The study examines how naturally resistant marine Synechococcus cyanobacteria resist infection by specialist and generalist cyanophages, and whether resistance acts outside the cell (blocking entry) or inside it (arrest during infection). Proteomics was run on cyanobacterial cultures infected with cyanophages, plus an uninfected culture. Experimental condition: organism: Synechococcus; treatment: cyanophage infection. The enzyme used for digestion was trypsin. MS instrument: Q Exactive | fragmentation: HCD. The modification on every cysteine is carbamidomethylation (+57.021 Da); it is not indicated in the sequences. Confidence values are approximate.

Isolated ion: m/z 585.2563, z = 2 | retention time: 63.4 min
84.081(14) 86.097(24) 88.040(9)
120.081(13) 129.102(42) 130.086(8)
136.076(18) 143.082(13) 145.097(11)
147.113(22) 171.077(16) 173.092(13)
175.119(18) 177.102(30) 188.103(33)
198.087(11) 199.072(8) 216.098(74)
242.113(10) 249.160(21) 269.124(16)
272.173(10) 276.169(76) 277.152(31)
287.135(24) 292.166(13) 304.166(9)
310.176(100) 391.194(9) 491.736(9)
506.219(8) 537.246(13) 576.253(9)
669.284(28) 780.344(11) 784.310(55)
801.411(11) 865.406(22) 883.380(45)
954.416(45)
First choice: NTAVDYN[Deamidated]DTR (prob. 0.99)
Elemental formula: C47H72N14O21
Calculated mass: 1168.4996 Da
Intensity explained: 53%
Backbone bonds with an ion: 8 of 9
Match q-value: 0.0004
What each peak is:
88.040 → D immonium
136.076 → Y immonium
145.097 → TA-CO internal
173.092 → TA internal
175.119 → y1+
188.103 → a2+
198.087 → b2-H2O+
199.072 → b2-NH3+
216.098 → b2+
269.124 → b3-H2O+
276.169 → y2+
287.135 → b3+
391.194 → y3+
506.219 → y4+
576.253 → parent-H2O++
669.284 → y5+
784.310 → y6+
883.380 → y7+
954.416 → y8+